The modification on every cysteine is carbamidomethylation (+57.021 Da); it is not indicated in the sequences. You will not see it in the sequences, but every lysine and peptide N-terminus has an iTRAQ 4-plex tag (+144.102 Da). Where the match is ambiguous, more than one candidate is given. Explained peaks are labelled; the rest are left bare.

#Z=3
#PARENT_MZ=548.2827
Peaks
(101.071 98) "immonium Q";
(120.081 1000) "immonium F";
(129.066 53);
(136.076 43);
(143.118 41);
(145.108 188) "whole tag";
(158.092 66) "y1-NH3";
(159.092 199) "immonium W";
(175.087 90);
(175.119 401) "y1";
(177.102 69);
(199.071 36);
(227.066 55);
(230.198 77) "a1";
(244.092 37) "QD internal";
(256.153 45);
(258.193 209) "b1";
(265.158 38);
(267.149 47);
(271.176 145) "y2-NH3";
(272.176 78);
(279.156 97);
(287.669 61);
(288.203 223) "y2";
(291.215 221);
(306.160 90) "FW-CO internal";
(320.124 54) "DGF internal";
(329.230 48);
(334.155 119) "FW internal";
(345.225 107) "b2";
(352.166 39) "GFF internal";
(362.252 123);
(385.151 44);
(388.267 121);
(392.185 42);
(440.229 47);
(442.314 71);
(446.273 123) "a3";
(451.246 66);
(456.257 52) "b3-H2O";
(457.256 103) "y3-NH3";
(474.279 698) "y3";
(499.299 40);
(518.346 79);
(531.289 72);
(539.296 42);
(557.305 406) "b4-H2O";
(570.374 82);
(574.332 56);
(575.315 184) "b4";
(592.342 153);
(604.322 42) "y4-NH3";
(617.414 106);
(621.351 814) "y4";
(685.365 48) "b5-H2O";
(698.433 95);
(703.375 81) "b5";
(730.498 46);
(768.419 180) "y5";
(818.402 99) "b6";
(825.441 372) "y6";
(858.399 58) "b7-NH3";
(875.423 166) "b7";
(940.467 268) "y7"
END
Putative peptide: ISETQDGFFWLR, probability 99%
Mass error: -0.6 ppm; Intensity explained: 75%; Protein match: Leucine rich repeat containing 37A (Lrrc37a, B1AWG4); Organism: Mus musculus; Residues the ladder does not order: E3-T4

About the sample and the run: The origin of the sample is Mus musculus. Sample details: material: sperm; itraq mix: Cmtm4 knockout and wild type. Protease used: trypsin. Spectrometer: Q Exactive.